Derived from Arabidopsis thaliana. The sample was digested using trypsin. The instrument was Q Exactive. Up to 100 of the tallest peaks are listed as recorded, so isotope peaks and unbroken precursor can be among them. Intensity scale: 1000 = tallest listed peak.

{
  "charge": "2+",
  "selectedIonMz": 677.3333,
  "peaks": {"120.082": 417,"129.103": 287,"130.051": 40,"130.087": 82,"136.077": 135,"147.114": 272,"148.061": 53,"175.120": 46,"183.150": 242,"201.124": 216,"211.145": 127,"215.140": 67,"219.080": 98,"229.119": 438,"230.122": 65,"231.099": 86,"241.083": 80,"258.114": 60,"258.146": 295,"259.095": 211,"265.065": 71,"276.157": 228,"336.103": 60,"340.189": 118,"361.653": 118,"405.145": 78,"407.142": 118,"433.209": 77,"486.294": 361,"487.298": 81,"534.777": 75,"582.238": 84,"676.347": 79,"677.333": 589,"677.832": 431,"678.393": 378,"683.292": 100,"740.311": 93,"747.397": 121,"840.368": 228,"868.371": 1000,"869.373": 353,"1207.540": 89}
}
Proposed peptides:
  M[Oxidation]YAAFT[Dehydrated]GQPLEK (very weak)
Measured neutral mass: 1352.652 Da
Interpreted peaks: 868.371 [b8] | 677.333 [p(2+)] | 677.832 [p(2+) isotope] | 120.082 [imm(F)] | 486.294 [y4] | 869.373 [b8 isotope] | 258.146 [y2-H2O] | 129.103 [y1-H2O] | 147.114 [y1] | 183.150 [internal PL-CO] | 276.157 [y2] | 136.077 [imm(Y)] | 211.145 [internal PL] | 340.189 [internal PLE] | 683.292 [b6] | 740.311 [b7] | 1207.540 [b11] | 582.238 [b5-H2O] | 130.087 [y1-NH3] | 487.298 [y4 isotope]